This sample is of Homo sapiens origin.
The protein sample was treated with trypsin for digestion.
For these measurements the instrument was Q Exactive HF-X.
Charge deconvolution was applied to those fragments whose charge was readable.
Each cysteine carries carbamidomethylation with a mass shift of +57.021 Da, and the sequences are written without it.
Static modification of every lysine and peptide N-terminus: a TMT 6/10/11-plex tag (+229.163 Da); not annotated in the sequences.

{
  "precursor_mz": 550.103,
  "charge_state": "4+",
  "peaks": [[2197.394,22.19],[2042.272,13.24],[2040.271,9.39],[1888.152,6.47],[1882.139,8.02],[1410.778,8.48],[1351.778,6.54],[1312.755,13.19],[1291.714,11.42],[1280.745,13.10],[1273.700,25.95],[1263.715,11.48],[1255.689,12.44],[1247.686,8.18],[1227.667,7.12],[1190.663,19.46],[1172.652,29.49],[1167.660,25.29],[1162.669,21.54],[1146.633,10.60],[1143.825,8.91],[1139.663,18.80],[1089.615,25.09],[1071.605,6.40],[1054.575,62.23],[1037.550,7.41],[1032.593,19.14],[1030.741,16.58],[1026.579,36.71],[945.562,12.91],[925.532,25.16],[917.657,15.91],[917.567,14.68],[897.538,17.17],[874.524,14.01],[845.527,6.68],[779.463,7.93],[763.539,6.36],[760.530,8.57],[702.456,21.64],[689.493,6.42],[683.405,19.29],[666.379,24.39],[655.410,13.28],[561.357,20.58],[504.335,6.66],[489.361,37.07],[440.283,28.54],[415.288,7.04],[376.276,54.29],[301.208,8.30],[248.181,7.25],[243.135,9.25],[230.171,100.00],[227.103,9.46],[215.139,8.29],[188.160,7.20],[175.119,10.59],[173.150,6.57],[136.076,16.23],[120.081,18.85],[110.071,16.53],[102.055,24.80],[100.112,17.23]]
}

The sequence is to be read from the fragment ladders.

The precursor sits at m/z 550.103 with charge 4+, so the neutral mass is 2196.383 Da.

y ladder from the C-terminus, baseline water + proton = 19.018:
y1 376.276: +357.258 = K(+229.16)
y2 489.361: +113.085 = L/I
y4 917.657: +428.296 = a gap, perhaps A + K(+229.16)
y5 1030.741: +113.084 = L/I
y6 1143.825: +113.084 = L/I
What is left from the last y ion to MH+: 1053.57 = an open gap

Start at 1.007 (a proton) and follow the b series from the N-terminus:
b1 301.208: +300.201 = A with the terminal +229.16
b? 683.405: +382.197 = an open gap
b? 925.532: +242.127 = a gap, perhaps E + L/I
b? 1054.575: +129.043 = E
b? 1167.660: +113.085 = L/I
b? 1280.745: +113.085 = L/I
b? 1351.778: +71.033 = A
The last b ion falls 827.60 short of MH+ minus water, which corresponds to an open gap

Given the precursor mass, the b ion at 1351.778 and the y ion at 489.361 break bonds that are 357.26 apart: K(+229.16)

The steps fix A[382.197][242.127]ELLAKLK, where a mass stands for residues that they leave open. Each L may be isoleucine.

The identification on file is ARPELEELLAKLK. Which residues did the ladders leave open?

RPE weighs 382.196, for the gap of 382.197.
LE weighs 242.127, for the gap of 242.127.
Calculated mass 2196.381 Da; observed 2196.383 Da.

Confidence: firm, 99%
Ion assignments: 376.276 is y1, 489.361 is y2, 917.657 is y4, 1030.741 is y5, 1143.825 is y6, 301.208 is b1, 683.405 is b4, 925.532 is b6, 1054.575 is b7, 1167.660 is b8, 1280.745 is b9, 1351.778 is b10, 440.283 is b2-NH3, 666.379 is b4-NH3, 779.463 is b5-NH3, 1037.550 is b7-NH3, 1263.715 is b9-NH3, 655.410 is a4, 897.538 is a6, 1026.579 is a7, 1139.663 is a8, 2197.394 is parent, 102.055 is Imm-E, 230.171 is cleaved tag